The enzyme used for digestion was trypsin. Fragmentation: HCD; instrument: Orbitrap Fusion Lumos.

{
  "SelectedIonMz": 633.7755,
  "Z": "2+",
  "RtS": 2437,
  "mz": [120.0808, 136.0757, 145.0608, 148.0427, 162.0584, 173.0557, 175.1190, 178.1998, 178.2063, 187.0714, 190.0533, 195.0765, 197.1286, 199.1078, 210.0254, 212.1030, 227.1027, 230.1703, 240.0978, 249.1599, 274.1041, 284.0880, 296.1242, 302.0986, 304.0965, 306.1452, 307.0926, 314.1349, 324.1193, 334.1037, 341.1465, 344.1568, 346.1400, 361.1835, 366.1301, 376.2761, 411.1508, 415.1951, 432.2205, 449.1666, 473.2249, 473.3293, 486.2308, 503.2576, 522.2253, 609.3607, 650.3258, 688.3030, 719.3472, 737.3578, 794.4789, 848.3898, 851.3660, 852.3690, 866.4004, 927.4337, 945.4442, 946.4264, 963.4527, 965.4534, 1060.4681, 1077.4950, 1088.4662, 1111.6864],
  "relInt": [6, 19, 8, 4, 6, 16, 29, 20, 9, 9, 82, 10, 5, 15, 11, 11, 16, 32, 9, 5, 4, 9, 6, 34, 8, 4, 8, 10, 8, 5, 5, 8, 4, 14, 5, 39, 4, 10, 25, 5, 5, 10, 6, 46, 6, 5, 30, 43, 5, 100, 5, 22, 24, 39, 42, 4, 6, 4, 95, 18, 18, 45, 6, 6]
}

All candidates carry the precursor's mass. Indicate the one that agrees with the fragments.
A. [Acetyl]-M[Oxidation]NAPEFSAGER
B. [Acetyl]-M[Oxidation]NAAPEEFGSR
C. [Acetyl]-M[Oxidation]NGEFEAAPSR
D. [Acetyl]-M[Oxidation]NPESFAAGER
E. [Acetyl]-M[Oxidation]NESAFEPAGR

The answer is D. Matched b and y fragment ions: 7 for A, 5 for B, 5 for C, 11 for D and 5 for E.

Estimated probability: 0.99
Explained peaks:
175.1190	y1
361.1835	y3
432.2205	y4
503.2576	y5
650.3258	y6
737.3578	y7
866.4004	y8
963.4527	y9
1077.4950	y10
190.0533	b1
304.0965	b2
344.1568	y3-NH3
415.1951	y4-NH3
486.2308	y5-NH3
719.3472	y7-H2O
848.3898	y8-H2O
945.4442	y9-H2O
946.4264	y9-NH3
473.2249	y9-H2O(2+)
1060.4681	y10-NH3
240.0978	b2-CH4SO
162.0584	a1
187.0714	internal-GE
199.1078	internal-PE-CO
212.1030	internal-NP
227.1027	internal-PE
296.1242	internal-PES-H2O
306.1452	internal-SFA
314.1349	internal-PES
341.1465	internal-NPE
120.0808	F immonium